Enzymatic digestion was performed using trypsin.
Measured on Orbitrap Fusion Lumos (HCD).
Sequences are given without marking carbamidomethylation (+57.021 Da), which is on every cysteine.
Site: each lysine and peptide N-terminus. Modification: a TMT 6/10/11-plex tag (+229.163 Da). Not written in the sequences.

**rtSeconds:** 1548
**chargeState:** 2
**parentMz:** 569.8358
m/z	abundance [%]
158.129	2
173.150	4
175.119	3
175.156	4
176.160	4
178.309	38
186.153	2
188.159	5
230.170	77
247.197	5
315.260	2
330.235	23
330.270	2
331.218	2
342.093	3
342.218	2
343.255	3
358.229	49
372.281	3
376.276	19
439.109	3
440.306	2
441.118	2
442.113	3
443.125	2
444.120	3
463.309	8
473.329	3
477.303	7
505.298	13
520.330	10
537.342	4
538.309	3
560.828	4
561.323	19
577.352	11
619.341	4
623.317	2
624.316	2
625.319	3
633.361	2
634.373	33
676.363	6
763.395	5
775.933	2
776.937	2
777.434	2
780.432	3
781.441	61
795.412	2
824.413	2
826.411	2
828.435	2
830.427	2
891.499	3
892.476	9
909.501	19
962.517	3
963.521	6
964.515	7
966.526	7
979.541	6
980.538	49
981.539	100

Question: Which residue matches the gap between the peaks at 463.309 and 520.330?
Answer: The gap amounts to 57.021; the matching residue is glycine (G) at residue mass 57.021.

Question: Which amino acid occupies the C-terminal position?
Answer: Lysine (K)

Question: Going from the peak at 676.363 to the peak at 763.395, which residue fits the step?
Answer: The gap is 87.032, which matches serine (S), residue mass 87.032.

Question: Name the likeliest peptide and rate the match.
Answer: QFGGGSK (confidence 99%)

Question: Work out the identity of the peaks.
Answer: 230.170 [intact tag] | 330.235 [a1+] | 358.229 [b1+] | 376.276 [y1+] | 463.309 [y2+] | 477.303 [a2+] | 505.298 [b2+] | 520.330 [y3+] | 560.828 [prec-H2O++] | 561.323 [prec-NH3++] | 577.352 [y4+] | 619.341 [b4+] | 634.373 [y5+] | 676.363 [b5+] | 763.395 [b6+] | 781.441 [y6+]

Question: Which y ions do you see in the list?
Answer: y1, y2, y3, y4, y5 and y6.

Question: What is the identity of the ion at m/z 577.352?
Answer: m/z 577.352 is labelled y4+, which refers to the last 4 residues (GGSK), charge 1+.

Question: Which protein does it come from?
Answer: Regulator of Vps4 activity in the MVB pathway protein (ISTL1, F4HUX0), residues 235 to 241 (other genes whose proteins hold it: 4).

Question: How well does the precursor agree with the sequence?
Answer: The calculated m/z comes out at 569.8347, for an error of +2.0 ppm.